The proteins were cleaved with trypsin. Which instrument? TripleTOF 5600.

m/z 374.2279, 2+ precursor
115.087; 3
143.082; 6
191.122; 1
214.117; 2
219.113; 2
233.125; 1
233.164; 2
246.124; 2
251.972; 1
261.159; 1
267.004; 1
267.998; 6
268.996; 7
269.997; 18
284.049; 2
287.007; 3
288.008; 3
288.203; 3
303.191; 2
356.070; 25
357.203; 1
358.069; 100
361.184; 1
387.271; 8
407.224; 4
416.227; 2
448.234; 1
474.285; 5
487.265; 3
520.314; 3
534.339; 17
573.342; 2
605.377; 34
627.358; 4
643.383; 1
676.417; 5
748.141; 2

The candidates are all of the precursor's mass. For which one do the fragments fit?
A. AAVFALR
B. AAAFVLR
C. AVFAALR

B
Number of matched b and y ions: 6 for A, 10 for B and 3 for C.

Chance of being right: 99%
Matched peaks:
605.377 y5
534.339 y4
387.271 y3
143.082 b2
676.417 y6
115.087 a2
288.203 y2
214.117 b3
573.342 b6
303.191 y5^2
361.184 b4